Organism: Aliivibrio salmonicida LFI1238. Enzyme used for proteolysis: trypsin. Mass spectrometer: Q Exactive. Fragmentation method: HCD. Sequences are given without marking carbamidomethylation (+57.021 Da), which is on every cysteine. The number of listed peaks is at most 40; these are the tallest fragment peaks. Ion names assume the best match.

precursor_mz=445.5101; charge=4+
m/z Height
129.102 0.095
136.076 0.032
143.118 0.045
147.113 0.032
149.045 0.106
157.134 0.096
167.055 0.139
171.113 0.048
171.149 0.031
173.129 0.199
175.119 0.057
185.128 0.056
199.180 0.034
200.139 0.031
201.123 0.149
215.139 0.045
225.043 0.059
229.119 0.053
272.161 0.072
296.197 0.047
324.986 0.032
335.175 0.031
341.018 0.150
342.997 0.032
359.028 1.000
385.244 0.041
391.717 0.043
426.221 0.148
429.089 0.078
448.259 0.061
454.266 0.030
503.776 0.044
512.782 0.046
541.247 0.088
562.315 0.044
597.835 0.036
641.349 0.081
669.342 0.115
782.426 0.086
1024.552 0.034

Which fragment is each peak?
175.119 y(1) +R; 426.221 y(3) +HN; 541.247 y(4) +D; 669.342 y(5) +K; 335.175 y(5)++; 782.426 y(6) +I; 391.717 y(6)++; 448.259 y(7)++ +L; 1024.552 y(8) +E; 512.782 y(8)++; 562.315 y(9)++ +V; 597.835 y(10)++ +A; 641.349 y(11)++ +S; 201.123 b(2) +LS; 385.244 b(4) +LA; 503.776 y(8)-H2O++; 296.197 b(3)-H2O; 173.129 a(2); 272.161 internal SLA

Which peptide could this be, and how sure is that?
LSLAISAVELIKDHNR (confidence 99%)

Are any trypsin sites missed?
1, after K12.